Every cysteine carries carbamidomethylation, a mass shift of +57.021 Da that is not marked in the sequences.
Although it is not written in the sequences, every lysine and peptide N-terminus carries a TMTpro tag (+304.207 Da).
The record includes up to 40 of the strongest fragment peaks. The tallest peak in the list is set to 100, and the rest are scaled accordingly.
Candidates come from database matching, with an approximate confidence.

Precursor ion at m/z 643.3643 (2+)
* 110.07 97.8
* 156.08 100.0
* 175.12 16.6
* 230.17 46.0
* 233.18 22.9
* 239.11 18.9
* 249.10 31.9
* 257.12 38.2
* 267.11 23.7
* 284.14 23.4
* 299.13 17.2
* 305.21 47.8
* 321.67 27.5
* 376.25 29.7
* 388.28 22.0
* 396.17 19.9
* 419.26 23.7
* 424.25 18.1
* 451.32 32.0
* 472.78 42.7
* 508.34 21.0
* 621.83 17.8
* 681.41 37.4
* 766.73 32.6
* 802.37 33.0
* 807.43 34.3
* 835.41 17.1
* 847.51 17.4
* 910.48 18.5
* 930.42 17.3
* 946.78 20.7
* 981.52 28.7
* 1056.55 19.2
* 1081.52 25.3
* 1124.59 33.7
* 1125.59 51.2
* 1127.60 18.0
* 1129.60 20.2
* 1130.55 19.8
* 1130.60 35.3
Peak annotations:
451.32: y1 +K
681.41: y3 +ET
910.48: y6 +GGD
376.25: b1 +A
835.41: b6
305.21: whole tag
Sequence: AGGDETK
ID confidence: moderate

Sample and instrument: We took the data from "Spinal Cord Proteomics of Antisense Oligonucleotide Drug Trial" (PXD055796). This sample is of Homo sapiens origin. Conditions of this sample: run type: fraction series; material: spinal cord tissue; extract: high-pH reversed-phase peptide fraction; fraction: 55. Cleaved with trypsin. Instrument: Orbitrap Astral; fragmentation: HCD.